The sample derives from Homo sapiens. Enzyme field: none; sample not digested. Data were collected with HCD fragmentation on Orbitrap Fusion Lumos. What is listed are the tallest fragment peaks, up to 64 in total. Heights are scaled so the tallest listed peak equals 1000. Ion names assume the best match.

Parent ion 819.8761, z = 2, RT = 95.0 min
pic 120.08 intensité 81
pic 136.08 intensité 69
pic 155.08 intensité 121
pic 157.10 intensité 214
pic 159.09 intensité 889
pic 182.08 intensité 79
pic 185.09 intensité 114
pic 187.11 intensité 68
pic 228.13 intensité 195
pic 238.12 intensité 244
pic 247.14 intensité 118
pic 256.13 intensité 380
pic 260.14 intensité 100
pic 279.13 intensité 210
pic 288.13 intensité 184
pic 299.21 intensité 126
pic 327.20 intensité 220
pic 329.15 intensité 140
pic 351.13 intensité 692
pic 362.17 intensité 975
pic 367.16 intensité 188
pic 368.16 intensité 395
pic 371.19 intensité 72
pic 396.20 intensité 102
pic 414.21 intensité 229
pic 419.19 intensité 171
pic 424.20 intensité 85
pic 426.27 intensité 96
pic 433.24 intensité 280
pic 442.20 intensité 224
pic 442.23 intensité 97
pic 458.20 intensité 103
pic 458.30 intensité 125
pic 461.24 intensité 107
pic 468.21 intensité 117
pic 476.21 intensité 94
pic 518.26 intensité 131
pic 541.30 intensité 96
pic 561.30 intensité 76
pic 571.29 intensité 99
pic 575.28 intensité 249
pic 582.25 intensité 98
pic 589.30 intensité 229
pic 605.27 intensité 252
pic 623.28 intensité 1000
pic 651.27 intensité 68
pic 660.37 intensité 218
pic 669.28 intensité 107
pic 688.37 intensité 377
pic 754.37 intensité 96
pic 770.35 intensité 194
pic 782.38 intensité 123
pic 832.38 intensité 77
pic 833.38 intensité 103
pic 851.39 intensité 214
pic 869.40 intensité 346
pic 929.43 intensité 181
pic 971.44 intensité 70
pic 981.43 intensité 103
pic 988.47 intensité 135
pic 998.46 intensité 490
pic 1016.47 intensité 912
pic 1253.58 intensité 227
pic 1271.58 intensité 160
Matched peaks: 182.08 -> y1 +Y | 368.16 -> y2 +W | 623.28 -> y5 +PGT | 770.35 -> y6 +F | 185.09 -> b2 +SP | 669.28 -> b7 | 869.40 -> b9 +SL | 1016.47 -> b10 +F | 1271.58 -> b13 +PGT | 605.27 -> y5-H2O | 651.27 -> b7-H2O | 851.39 -> b9-H2O | 998.46 -> b10-H2O | 1253.58 -> b13-H2O | 157.10 -> a2 | 988.47 -> a10 | 155.08 -> internal-PG | 238.12 -> internal-PGT-H2O | 256.13 -> internal-PGT | 260.14 -> internal-TW-CO | 288.13 -> internal-TW | 367.16 -> internal-PPGD | 468.21 -> internal-PPGDT | 582.25 -> internal-PPGDTN | 120.08 -> F immonium | 136.08 -> Y immonium | 159.09 -> W immonium
Best candidate: SPPGDTNSLFPGTWY
How sure: 0.90
Modified residues: none
Formula: C76H103N17O24
Error: +0.9 ppm
Intensity explained: 52%
Cleavages seen: 6 of 14
Species: Homo sapiens
Observed mass: 1637.738 Da